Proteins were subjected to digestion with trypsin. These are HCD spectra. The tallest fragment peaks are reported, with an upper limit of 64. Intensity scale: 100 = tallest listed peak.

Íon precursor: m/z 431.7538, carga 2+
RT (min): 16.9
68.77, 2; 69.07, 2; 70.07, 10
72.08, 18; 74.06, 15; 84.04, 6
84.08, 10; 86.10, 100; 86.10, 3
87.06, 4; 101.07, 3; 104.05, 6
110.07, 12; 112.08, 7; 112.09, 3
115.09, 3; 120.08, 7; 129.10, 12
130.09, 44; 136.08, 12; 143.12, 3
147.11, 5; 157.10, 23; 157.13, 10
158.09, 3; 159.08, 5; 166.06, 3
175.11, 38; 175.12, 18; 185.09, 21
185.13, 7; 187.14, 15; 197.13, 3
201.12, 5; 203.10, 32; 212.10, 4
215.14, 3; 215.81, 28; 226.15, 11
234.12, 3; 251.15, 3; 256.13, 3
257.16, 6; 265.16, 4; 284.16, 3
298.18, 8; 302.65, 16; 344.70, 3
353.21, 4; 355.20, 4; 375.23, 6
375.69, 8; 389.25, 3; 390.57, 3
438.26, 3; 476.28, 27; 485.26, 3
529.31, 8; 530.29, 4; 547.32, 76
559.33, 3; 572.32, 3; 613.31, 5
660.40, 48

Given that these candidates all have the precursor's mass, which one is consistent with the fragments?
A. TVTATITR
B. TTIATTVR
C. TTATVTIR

B - TTIATTVR.

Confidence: 0.99
Ion assignments: 72.08 [imm. V]; 74.06 [a1+]; 86.10 [imm. L/I]; 112.09 [imm. R-NH3]; 157.13 [int. IA-CO]; 158.09 [y1-NH3+]; 175.11 [a2+]; 175.12 [y1+]; 185.09 [b2-H2O+]; 185.13 [int. IA]; 187.14 [int. TI-CO]; 197.13 [int. TI-H2O]; 201.12 [int. TV]; 203.10 [b2+]; 215.14 [int. TI]; 257.16 [y2-NH3+]; 265.16 [y5-H2O++]; 298.18 [b3-H2O+]; 375.23 [y3+]; 476.28 [y4+]; 529.31 [y5-H2O+]; 530.29 [y5-NH3+]; 547.32 [y5+]; 660.40 [y6+]